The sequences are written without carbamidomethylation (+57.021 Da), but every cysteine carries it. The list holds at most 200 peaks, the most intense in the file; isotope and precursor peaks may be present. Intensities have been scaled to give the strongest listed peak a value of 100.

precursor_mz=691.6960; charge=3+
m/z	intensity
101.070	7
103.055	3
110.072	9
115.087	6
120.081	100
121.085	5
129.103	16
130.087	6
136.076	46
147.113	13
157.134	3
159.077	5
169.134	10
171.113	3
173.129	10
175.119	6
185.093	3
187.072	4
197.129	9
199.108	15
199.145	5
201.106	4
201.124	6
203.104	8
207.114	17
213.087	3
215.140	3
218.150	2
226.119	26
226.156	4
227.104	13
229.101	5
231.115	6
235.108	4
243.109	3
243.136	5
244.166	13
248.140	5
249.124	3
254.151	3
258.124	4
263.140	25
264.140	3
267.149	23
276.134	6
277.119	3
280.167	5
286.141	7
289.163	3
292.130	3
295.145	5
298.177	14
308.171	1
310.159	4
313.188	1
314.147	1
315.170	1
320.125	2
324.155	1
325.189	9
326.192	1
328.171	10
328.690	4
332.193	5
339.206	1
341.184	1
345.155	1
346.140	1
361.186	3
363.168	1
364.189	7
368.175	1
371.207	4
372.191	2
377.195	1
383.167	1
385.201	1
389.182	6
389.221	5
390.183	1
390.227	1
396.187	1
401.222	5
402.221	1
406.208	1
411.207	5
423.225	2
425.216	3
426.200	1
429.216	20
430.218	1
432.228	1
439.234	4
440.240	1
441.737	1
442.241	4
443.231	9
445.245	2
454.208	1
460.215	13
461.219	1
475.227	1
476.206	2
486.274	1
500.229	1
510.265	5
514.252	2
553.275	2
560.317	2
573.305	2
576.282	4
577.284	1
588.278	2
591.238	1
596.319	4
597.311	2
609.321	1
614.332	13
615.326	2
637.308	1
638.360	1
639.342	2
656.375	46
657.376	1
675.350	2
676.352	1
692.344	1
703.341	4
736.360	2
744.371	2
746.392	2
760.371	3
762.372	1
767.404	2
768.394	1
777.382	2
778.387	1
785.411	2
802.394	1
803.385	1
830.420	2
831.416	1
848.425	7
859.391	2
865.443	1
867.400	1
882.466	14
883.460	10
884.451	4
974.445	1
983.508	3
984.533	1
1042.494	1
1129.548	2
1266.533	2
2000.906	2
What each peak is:
147.113: y1
218.150: y2
332.193: y3
280.167: y5²⁺
656.375: y6
328.690: y6²⁺
785.411: y7
882.466: y8
441.737: y8²⁺
983.508: y9
276.134: b2
389.221: b3
486.274: b4
614.332: b5
777.382: b6
848.425: b7
129.103: y1-H2O
130.087: y1-NH3
201.124: y2-NH3
315.170: y3-NH3
442.241: y4-H2O
443.231: y4-NH3
639.342: y6-NH3
767.404: y7-H2O
768.394: y7-NH3
865.443: y8-NH3
258.124: b2-H2O
371.207: b3-H2O
372.191: b3-NH3
596.319: b5-H2O
597.311: b5-NH3
760.371: b6-NH3
830.420: b7-H2O
101.070: a1
248.140: a2
169.134: int. PV-CO
171.113: int. TP-CO
197.129: int. PV
199.108: int. TP
207.114: int. YA-CO
215.140: int. IE-CO
226.119: int. PQ
227.104: int. PE
235.108: int. YA
243.109: int. QN
243.136: int. IE
292.130: int. QY
314.147: int. QNA
324.155: int. PEP
325.189: int. PVQ
339.206: int. LPQ
363.168: int. QYA
389.182: int. PQY
423.225: int. PEPV
439.234: int. PVQN
510.265: int. PVQNA
573.305: int. PQYAI
120.081: Imm-F
136.076: Imm-Y
121.085: Imm-F M+1
326.192: int. PVQ M+1
390.183: int. PQY M+1
390.227: b3 M+1
440.240: int. PVQN M+1
657.376: y6 M+1
778.387: b6 M+1
831.416: b7-H2O M+1
Sequence: QFLPQYAIETPEPVQNAK
Assignment confidence: 0.99
Alternatives: none
Modifications: none; Theoretical neutral mass: 2072.0579 Da; Mass error: +4.0 ppm; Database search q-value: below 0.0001; Residues whose order the peaks leave open: Q1-F2, I8-E9, V14-Q15

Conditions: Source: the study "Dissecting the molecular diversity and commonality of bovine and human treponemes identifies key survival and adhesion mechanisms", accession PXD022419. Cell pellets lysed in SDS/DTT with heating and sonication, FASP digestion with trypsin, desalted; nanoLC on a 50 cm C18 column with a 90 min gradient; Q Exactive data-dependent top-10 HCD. The sample: material: cell pellet. The peptides result from digestion with trypsin. Measured on Q Exactive.